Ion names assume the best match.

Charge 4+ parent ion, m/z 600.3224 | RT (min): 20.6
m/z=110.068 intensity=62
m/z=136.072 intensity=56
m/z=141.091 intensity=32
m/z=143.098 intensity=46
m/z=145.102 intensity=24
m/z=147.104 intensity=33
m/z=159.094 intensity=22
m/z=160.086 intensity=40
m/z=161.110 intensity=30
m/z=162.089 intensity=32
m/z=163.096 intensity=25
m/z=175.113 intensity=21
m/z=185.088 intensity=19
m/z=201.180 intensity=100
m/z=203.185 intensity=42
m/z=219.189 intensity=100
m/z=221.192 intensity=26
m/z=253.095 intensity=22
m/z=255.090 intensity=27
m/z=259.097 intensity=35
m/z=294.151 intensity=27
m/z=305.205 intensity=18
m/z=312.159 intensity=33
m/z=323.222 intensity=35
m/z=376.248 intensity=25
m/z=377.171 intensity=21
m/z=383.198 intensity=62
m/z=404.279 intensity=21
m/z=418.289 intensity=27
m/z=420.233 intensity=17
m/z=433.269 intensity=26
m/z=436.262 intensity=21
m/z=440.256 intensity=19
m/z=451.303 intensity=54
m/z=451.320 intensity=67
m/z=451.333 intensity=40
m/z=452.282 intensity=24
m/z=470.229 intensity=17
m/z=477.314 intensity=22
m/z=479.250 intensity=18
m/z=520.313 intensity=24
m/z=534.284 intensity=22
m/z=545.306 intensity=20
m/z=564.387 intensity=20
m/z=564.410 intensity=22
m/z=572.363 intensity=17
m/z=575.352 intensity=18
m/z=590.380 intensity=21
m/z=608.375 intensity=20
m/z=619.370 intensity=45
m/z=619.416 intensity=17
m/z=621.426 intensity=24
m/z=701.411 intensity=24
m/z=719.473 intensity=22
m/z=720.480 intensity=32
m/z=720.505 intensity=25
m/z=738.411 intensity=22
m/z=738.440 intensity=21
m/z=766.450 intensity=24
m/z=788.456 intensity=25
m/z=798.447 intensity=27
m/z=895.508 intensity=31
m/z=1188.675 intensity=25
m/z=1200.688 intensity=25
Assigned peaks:
* 451.320 = y1 +K[iTRAQ8plex]
* 621.426 = y3 +VA
* 440.256 = y5++ +EE
* 520.313 = b3 +[iTRAQ8plex]-SAG
* 619.370 = b4 +V
* 1188.675 = b9
Candidate sequences:
1. [iTRAQ8plex]-SAGVIQ[Deamidated]N[Deamidated]LVESDEEVAK[iTRAQ8plex] (less likely)
2. [iTRAQ8plex]-SAGVIQN[Deamidated]LVESDEEVAK[iTRAQ8plex] with an M+1 precursor (less likely)
Deamidation and a 13C precursor both add about 1 Da.
Measured neutral mass: 2397.260 Da

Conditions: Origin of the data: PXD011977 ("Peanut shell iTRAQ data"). Source species: Arachis hypogaea. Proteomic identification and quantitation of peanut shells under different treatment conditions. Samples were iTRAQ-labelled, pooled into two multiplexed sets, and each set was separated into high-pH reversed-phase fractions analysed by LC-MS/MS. Recorded for this sample: run type: fraction series; material: shell; extract: high-pH reversed-phase peptide fraction; itraq channels: mixed treatment conditions. The digest was prepared with trypsin. Instrument | TripleTOF 5600.